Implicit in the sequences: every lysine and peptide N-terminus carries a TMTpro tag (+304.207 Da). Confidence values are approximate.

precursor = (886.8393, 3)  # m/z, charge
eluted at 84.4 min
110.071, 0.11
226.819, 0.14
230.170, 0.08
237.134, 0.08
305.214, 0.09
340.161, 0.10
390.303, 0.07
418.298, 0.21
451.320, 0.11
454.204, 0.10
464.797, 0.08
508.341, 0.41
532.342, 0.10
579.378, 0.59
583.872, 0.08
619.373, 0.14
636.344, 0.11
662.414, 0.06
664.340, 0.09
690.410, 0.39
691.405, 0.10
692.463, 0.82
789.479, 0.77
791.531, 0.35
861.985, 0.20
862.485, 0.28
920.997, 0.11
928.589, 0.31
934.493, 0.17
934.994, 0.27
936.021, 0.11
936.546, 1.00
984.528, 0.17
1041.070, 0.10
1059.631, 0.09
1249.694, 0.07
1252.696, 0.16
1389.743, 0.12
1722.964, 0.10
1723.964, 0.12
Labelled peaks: 451.320: y1; 508.341: y2; 579.378: y3; 692.463: y4; 791.531: y5; 928.589: y6; 464.797: y6 2+; 1059.631: y7; 1722.964: y15; 861.985: y15 2+; 418.298: b1; 532.342: b2; 619.373: b3; 690.410: b4; 789.479: b5; 936.546: b6; 1389.743: b12; 934.493: b16 2+; 390.303: a1; 662.414: a4; 237.134: internal HV; 340.161: internal PGGQ; 454.204: internal PGGQGG; 110.071: imm. H; 305.214: whole tag; 862.485: y15 2+ isotope; 934.994: b16 2+ isotope; 1723.964: y15 isotope
Potential peptides:
1. LNSAVFPGGQGGPLMHVIAGK | 99%
PTMs: only the fixed ones; Chemical formula: C108[13C]14H198N28[15N]4O31S; Precursor error: -0.4 ppm; Intensity explained: 85%; Observed mass: 2657.496 Da; Stretches of unproven order: P7-G12, P13-L14

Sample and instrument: The protein sample was treated with trypsin for digestion. The data come from Orbitrap Fusion Lumos.